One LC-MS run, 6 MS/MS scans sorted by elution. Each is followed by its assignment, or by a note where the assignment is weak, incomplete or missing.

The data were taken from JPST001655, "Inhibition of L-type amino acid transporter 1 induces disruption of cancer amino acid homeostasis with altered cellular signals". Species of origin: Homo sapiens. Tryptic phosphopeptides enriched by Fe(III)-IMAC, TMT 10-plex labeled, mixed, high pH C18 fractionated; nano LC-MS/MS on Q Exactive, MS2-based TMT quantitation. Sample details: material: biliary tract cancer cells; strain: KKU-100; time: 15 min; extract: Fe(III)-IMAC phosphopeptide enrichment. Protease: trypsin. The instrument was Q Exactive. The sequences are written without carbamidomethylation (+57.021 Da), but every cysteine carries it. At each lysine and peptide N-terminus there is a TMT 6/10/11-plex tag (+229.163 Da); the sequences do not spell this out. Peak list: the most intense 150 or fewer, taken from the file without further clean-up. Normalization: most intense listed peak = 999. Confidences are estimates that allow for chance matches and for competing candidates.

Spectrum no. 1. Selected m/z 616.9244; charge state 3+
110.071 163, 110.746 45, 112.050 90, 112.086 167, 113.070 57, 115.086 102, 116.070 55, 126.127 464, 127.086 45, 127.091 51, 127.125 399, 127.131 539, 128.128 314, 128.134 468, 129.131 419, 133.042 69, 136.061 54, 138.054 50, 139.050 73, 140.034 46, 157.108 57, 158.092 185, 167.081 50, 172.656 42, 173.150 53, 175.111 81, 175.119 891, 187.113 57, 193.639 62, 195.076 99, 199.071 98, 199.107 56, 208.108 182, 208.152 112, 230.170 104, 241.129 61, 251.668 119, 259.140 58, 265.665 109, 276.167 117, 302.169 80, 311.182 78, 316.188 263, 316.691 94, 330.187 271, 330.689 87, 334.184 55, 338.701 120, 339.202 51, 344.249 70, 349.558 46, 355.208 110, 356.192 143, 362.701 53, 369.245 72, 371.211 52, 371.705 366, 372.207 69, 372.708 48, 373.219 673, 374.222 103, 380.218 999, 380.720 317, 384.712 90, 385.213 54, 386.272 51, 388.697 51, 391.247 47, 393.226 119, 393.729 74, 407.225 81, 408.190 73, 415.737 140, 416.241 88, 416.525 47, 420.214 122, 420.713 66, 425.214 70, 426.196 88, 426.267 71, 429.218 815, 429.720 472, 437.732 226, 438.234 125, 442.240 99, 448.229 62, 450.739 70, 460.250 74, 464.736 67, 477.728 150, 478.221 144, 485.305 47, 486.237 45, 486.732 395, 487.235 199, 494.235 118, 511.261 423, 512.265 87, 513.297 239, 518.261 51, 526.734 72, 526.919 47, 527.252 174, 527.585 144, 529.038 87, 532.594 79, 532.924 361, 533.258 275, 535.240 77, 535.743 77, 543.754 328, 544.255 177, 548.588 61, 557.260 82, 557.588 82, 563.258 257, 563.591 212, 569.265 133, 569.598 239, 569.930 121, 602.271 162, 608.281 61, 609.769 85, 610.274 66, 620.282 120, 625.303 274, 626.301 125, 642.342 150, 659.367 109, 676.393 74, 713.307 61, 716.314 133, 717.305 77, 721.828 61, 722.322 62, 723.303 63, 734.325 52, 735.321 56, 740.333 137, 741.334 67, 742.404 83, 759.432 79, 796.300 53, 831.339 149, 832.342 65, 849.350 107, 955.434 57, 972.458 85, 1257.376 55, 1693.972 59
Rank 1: RGSEM(ox)DNNCS(ph)PTR (confidence 0.98)
Mods: oxidation on M5 and phosphorylation on S10; Chemical formula: C64[13C]4H115N23[15N]O30PS2; Backbone bonds with an ion: 6 of 12; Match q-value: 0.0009; Taxon: Homo sapiens; Precursor neutral mass: 1847.751 Da
Peaks accounted for: 112.086 imm R-17; 126.127 tag reporter; 127.125 tag reporter; 127.131 tag reporter; 128.128 tag reporter; 128.134 tag reporter; 129.131 tag reporter; 133.042 imm C(cam); 157.108 y1-18; 158.092 y1-17; 175.119 y1; 187.113 y3(2+); 193.639 b1(2+); 230.170 tag ion; 259.140 y2-17; 265.665 b3(2+); 276.167 y2; 330.187 b4(2+); 330.689 b4(2+)+i; 355.208 y3-18; 356.192 y3-17; 373.219 y3; 374.222 y3+i; 386.272 b1; 426.267 b2-17; 442.240 y4-98; 513.297 b3-17; 602.271 y5-98; 642.342 b4-17; 659.367 b4; 716.314 y6-98; 742.404 b5-64

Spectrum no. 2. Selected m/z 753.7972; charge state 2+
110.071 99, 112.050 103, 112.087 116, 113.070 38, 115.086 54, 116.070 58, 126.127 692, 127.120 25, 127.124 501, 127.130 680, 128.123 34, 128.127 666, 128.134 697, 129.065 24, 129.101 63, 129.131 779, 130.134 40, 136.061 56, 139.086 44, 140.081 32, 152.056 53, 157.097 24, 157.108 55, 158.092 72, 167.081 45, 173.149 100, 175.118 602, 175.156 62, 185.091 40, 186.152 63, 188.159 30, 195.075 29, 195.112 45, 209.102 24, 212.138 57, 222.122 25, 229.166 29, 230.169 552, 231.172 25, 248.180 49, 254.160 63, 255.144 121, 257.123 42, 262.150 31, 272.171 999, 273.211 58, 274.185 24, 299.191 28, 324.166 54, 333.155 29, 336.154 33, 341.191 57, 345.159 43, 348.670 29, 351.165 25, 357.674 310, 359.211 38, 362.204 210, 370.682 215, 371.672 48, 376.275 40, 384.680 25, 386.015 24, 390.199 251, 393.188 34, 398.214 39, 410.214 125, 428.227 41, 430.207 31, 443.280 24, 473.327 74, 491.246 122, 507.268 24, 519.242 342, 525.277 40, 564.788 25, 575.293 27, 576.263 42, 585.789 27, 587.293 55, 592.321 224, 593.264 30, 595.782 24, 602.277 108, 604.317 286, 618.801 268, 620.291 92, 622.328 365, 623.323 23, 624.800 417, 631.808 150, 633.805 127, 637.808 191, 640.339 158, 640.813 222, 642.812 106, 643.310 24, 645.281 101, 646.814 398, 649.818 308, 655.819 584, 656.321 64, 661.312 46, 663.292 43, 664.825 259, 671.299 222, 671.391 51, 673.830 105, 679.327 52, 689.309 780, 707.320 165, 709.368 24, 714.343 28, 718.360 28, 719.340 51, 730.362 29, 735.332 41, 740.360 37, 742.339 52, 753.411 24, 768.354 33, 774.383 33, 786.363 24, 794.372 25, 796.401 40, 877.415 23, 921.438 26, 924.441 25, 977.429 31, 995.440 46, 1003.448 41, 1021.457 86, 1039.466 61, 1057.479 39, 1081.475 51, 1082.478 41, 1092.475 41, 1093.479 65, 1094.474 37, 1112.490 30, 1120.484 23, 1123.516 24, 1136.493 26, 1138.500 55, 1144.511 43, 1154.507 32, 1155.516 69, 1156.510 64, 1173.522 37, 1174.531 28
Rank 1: CETS(ph)PPSS(ph)PR (confidence 0.95)
Mods: phosphorylation on S4 and phosphorylation on S8; Chemical formula: C52[13C]4H94N15[15N]O26P2S; Backbone bonds with an ion: 5 of 9; Precursor neutral mass: 1505.580 Da
Peaks accounted for: 112.087 imm R-17; 126.127 tag reporter; 127.120 tag reporter; 127.124 tag reporter; 127.130 tag reporter; 128.123 tag reporter; 128.127 tag reporter; 128.134 tag reporter; 129.131 tag reporter; 130.134 tag reporter; 157.108 y1-18; 158.092 y1-17; 175.118 y1; 230.169 tag ion; 231.172 tag ion+i; 254.160 y2-18; 255.144 y2-17; 272.171 y2; 341.191 y3-98; 362.204 a1; 390.199 b1; 428.227 y4-98; 491.246 a2; 519.242 b2; 525.277 y5-98; 602.277 b3-18; 620.291 b3; 622.328 y6-98; 689.309 b4-98; 786.363 b5-98

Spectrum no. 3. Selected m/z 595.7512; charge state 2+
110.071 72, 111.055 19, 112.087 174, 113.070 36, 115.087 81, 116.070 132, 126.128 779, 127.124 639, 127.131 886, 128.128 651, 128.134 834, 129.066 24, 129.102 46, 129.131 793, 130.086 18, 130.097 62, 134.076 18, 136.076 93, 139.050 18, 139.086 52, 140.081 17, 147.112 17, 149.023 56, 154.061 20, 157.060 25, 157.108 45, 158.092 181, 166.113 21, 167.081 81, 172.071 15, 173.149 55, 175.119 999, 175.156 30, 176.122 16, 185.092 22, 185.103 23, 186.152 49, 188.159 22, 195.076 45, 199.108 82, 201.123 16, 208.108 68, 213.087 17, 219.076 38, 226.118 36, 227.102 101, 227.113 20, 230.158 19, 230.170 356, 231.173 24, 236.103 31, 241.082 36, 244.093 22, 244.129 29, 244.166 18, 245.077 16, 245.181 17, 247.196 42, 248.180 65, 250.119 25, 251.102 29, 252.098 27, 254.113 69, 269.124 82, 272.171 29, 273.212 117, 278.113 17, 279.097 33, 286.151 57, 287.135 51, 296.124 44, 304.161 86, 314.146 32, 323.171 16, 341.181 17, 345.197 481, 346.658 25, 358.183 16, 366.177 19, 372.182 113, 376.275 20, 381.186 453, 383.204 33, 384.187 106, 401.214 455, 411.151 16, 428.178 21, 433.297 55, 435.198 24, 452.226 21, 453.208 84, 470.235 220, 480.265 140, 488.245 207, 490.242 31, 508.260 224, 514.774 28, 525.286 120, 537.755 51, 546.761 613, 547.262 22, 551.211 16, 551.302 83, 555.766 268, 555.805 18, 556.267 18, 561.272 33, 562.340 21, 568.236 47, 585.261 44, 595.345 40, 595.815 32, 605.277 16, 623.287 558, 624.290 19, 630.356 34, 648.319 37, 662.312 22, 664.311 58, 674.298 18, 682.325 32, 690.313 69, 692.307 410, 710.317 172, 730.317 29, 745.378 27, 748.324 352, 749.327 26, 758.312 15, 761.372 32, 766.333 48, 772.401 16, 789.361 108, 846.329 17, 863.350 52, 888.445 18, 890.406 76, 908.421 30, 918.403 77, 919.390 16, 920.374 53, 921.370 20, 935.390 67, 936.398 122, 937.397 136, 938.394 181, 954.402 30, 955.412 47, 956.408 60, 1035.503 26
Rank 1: DYDS(ph)PER (confidence 0.99)
Mods: phosphorylation on S4; Chemical formula: C44[13C]4H73N11[15N]O21P; Backbone bonds with an ion: 6 of 6; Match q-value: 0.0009; Taxon: Homo sapiens; Precursor neutral mass: 1189.488 Da
Peaks accounted for: 112.087 imm R-17; 126.128 tag reporter; 127.124 tag reporter; 127.131 tag reporter; 128.128 tag reporter; 128.134 tag reporter; 129.131 tag reporter; 136.076 imm Y; 157.108 y1-18; 158.092 y1-17; 175.119 y1; 176.122 y1+i; 199.108 internal PE-28; 227.102 internal PE; 230.170 tag ion; 231.173 tag ion+i; 251.102 internal YD-28; 279.097 internal YD; 286.151 y2-18; 287.135 y2-17; 304.161 y2; 345.197 b1; 383.204 y3-18; 384.187 y3-17; 401.214 y3; 470.235 y4-98; 480.265 a2; 508.260 b2; 546.761 parent-98(2+); 547.262 parent-98(2+)+i; 585.261 y5-98; 605.277 b3-18; 623.287 b3; 624.290 b3+i; 692.307 b4-98; 748.324 y6-98; 749.327 y6-98+i; 789.361 b5-98; 918.403 b6-98

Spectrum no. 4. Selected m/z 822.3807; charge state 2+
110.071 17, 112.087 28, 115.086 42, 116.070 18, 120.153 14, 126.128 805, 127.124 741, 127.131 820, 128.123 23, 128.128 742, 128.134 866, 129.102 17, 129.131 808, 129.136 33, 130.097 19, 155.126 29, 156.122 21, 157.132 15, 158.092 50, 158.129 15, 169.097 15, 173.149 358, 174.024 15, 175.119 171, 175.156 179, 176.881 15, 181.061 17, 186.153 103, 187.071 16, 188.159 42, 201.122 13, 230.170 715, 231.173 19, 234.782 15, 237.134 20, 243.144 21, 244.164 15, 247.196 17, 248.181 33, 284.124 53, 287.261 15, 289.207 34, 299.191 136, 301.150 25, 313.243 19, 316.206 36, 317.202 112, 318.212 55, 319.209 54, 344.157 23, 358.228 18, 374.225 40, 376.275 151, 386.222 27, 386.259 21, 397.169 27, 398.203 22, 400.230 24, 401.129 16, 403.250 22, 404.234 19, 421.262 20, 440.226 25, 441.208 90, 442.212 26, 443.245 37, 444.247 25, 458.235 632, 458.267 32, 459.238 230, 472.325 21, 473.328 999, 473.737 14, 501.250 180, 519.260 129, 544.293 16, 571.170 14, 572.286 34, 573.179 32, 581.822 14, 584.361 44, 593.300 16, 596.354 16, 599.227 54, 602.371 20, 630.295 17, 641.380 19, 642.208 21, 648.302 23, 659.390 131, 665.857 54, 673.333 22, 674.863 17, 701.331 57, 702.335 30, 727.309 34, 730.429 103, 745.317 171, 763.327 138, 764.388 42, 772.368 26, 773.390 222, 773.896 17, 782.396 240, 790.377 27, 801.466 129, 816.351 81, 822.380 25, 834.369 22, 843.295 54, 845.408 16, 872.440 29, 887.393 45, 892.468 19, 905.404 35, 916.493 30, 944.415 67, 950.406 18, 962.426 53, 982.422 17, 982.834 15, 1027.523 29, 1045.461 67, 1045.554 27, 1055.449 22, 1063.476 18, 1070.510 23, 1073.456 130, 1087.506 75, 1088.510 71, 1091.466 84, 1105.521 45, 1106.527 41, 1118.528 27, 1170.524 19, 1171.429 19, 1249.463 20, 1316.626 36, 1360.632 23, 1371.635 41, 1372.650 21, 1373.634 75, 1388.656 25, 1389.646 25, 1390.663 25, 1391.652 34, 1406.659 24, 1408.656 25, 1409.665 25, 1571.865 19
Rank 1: S(ph)SDEDAAGEPK (confidence 0.70); SS(ph)DEDAAGEPK (confidence 0.25)
Same sequence; the site is what is uncertain.
Taxon: Homo sapiens; Precursor neutral mass: 1642.747 Da
Peaks accounted for, assuming the first: 126.128 tag reporter; 127.124 tag reporter; 127.131 tag reporter; 128.123 tag reporter; 128.128 tag reporter; 128.134 tag reporter; 129.131 tag reporter; 129.136 tag reporter; 230.170 tag ion; 231.173 tag ion+i; 284.124 internal GEP; 376.275 y1; 386.222 b2-98; 397.169 b1; 473.328 y2; 501.250 b3-98; 584.361 y3-18; 599.227 b3; 602.371 y3; 630.295 b4-98; 641.380 y4-18; 659.390 y4; 730.429 y5; 745.317 b5-98; 773.390 parent-98(2+); 773.896 parent-98(2+)+i; 801.466 y6; 816.351 b6-98; 822.380 parent(2+); 843.295 b5; 887.393 b7-98; 916.493 y7; 944.415 b8-98; 1027.523 y8-18; 1073.456 b9-98; 1171.429 b9

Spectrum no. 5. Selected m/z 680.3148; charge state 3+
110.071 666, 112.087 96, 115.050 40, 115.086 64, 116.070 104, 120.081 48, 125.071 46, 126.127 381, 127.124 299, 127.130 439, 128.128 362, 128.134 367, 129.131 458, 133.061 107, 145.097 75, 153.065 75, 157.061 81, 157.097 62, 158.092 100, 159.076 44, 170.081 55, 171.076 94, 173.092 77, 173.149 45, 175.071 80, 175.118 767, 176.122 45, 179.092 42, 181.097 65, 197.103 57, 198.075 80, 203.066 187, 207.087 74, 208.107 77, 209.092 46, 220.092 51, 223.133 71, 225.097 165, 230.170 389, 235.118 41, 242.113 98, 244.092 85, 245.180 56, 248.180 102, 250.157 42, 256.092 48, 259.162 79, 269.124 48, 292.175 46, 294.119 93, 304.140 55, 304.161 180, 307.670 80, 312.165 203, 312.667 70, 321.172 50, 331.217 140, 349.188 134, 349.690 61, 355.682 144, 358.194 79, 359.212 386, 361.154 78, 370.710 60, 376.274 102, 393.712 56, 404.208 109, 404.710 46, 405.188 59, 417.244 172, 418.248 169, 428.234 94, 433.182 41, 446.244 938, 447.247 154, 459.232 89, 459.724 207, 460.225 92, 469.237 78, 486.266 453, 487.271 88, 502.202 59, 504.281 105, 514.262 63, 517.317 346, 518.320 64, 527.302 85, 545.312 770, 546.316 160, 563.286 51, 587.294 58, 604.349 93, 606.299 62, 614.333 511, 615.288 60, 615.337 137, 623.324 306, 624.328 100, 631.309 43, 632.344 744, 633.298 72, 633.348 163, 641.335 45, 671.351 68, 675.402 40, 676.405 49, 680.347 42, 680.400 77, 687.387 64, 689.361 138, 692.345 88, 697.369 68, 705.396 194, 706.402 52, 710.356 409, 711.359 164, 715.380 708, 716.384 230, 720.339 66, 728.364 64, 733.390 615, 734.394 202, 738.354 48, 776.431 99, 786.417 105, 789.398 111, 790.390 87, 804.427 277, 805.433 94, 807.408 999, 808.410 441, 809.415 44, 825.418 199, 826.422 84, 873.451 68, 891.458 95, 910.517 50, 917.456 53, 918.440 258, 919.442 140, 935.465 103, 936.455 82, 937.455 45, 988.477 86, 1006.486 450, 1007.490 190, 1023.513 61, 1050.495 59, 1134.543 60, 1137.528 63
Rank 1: ESVSTASDQPSHS(ph)LER (confidence 0.99)
Mods: phosphorylation on S13; Chemical formula: C77[13C]4H133N23[15N]O35P; Backbone bonds with an ion: 13 of 15; Taxon: Homo sapiens; Precursor neutral mass: 2037.923 Da
Peaks accounted for: 110.071 imm H; 112.087 imm R-17; 126.127 tag reporter; 127.124 tag reporter; 127.130 tag reporter; 128.128 tag reporter; 128.134 tag reporter; 129.131 tag reporter; 145.097 internal TA-28; 158.092 y1-17; 159.076 internal AS; 173.092 internal TA; 175.071 internal SD-28; 175.118 y1; 176.122 y1+i; 197.103 internal SH-28; 203.066 internal SD; 207.087 internal SH-18; 225.097 internal SH; 230.170 tag ion; 244.092 internal DQ; 304.161 y2; 312.165 y5-98(2+); 312.667 y5-98(2+)+i; 331.217 a1; 355.682 y6-98(2+); 359.212 b1; 361.154 y5(2+); 404.208 y7-98(2+); 404.710 y7-98(2+)+i; 417.244 y3; 428.234 b2-18; 446.244 b2; 447.247 b2+i; 486.266 y4-98; 487.271 y4-98+i; 517.317 a3; 518.320 a3+i; 527.302 b3-18; 545.312 b3; 546.316 b3+i; 604.349 a4; 614.333 b4-18; 615.337 b4-18+i; 623.324 y5-98; 624.328 y5-98+i; 632.344 b4; 633.348 b4+i; 705.396 a5; 706.402 a5+i; 710.356 y6-98; 711.359 y6-98+i; 715.380 b5-18; 716.384 b5-18+i; 733.390 b5; 734.394 b5+i; 776.431 a6; 786.417 b6-18; 804.427 b6; 805.433 b6+i; 807.408 y7-98; 808.410 y7-98+i; 809.415 y7-98+2i; 873.451 b7-18; 891.458 b7; 935.465 y8-98; 988.477 b8-18; 1006.486 b8; 1007.490 b8+i; 1050.495 y9-98; 1134.543 b9; 1137.528 y10-98

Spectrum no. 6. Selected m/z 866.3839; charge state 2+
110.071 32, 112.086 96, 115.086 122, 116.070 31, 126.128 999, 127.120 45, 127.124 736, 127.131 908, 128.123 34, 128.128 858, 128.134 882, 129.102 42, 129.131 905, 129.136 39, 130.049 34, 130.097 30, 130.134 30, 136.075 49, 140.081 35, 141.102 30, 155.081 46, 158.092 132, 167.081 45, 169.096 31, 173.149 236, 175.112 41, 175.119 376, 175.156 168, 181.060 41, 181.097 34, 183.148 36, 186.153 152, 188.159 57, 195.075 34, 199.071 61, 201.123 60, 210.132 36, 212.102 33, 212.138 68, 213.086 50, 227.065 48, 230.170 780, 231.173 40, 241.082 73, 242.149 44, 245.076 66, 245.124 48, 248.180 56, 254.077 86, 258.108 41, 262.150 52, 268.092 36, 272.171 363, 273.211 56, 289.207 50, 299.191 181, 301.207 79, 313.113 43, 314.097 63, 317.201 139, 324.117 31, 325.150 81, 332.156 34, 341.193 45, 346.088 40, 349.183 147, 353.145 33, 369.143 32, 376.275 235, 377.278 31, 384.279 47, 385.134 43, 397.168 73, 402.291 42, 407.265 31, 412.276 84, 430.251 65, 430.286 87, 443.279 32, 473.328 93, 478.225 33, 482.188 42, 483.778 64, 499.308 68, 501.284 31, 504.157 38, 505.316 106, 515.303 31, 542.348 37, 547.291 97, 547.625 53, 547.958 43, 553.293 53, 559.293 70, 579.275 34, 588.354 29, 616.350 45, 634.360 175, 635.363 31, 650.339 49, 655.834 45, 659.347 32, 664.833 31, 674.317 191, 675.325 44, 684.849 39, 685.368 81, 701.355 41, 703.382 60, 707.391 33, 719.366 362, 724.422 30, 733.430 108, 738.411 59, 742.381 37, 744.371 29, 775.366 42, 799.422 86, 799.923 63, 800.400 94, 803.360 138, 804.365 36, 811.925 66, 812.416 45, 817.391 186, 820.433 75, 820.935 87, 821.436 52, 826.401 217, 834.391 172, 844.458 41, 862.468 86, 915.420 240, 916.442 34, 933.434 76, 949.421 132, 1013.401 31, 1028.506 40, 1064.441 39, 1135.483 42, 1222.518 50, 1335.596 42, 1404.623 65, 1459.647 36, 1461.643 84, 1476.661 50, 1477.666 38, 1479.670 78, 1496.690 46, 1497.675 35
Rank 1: S(ph)ISADDDLQESSR (confidence 0.90); SIS(ph)ADDDLQESSR (confidence 0.05)
Same sequence; the site is what is uncertain.
Mods: phosphorylation on S1; Chemical formula: C63[13C]4H112N18[15N]O32P; Backbone bonds with an ion: 11 of 12; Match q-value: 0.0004; Taxon: Homo sapiens; Precursor neutral mass: 1730.753 Da
Peaks accounted for, assuming the first: 112.086 imm R-17; 126.128 tag reporter; 127.120 tag reporter; 127.124 tag reporter; 127.131 tag reporter; 128.123 tag reporter; 128.128 tag reporter; 128.134 tag reporter; 129.131 tag reporter; 129.136 tag reporter; 130.134 tag reporter; 158.092 y1-17; 175.119 y1; 230.170 tag ion; 231.173 tag ion+i; 245.124 y2-17; 262.150 y2; 332.156 y3-17; 346.088 internal DDD; 349.183 y3; 397.168 b1; 412.276 b2-98; 478.225 y4; 499.308 b3-98; 579.275 b3-18; 685.368 b5-98; 701.355 y6-18; 719.366 y6; 800.400 b6-98; 817.391 parent-98(2+); 834.391 y7; 915.420 b7-98; 949.421 y8; 1013.401 b7; 1028.506 b8-98; 1064.441 y9; 1135.483 y10; 1222.518 y11; 1335.596 y12